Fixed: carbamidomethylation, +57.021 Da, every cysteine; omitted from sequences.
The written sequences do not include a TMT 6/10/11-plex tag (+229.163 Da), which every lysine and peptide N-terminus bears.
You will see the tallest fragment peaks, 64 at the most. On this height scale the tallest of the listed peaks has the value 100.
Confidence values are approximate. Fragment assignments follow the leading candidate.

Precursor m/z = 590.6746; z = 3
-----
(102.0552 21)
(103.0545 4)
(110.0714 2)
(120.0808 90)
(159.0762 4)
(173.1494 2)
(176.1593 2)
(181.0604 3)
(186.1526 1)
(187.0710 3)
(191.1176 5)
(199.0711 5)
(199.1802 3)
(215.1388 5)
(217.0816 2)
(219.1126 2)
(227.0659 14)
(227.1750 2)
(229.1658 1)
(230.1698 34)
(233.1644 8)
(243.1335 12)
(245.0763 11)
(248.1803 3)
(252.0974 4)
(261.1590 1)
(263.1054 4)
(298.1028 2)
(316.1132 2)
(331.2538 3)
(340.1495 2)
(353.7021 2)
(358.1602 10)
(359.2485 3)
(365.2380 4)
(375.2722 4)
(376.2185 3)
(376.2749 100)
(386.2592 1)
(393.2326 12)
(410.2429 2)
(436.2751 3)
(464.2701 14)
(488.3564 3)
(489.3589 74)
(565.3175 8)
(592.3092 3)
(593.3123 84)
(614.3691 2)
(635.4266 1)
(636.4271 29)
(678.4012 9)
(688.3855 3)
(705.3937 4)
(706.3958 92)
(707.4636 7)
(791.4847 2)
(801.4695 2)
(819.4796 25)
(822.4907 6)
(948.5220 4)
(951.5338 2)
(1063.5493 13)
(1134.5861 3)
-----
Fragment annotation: 376.2749 = y(1), 489.3589 = y(2), 636.4271 = y(3), 707.4636 = y(4), 822.4907 = y(5), 951.5338 = y(6), 393.2326 = b(1), 464.2701 = b(2), 593.3123 = b(3), 706.3958 = b(4), 819.4796 = b(5), 948.5220 = b(6), 1063.5493 = b(7), 1134.5861 = b(8), 359.2485 = y(1)-NH3, 688.3855 = b(4)-H2O, 801.4695 = b(5)-H2O, 365.2380 = a(1), 436.2751 = a(2), 565.3175 = a(3), 678.4012 = a(4), 791.4847 = a(5), 159.0762 = internal-DA-CO, 187.0710 = internal-DA, 191.1176 = internal-AF-CO, 199.1802 = internal-LL-CO, 215.1388 = internal-EL-CO, 217.0816 = internal-ED-CO, 219.1126 = internal-AF, 227.0659 = internal-ED-H2O, 227.1750 = internal-LL, 233.1644 = internal-FL-CO, 243.1335 = internal-EL, 245.0763 = internal-ED, 261.1590 = internal-FL, 298.1028 = internal-EDA-H2O, 316.1132 = internal-EDA, 340.1495 = internal-LED-H2O, 358.1602 = internal-LED, 102.0552 = imm E, 120.0808 = imm F, 230.1698 = whole tag
Likeliest peptide: YAELLEDAFLK, 99%
Modifications: only the fixed ones
Formula: C78[13C]8H134N14[15N]2O23
Calculated monoisotopic mass: 1769.0017 Da
Intensity explained: 93%
Backbone bonds with an ion: 10 of 10
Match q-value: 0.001
Protein match: Collagen alpha-1(VI) chain (COL6A1, P12109)
Protein positions: 793-803
Measured neutral mass: 1769.002 Da
Peptide ends: one end was not made by the enzyme

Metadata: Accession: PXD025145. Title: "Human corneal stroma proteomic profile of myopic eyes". The sample analysed here came from Homo sapiens. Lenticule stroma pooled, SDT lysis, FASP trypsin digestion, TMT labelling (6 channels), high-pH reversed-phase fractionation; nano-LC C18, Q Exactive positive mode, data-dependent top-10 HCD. The sample: run type: fraction series; material: corneal stroma tissue (surgical lenticule); clinical group: myopia; tmt channels: low myopia (3 pools) and high myopia (3 pools); fraction: fraction 8. Digestion enzyme: trypsin. Instrument: Q Exactive (fragmentation by HCD).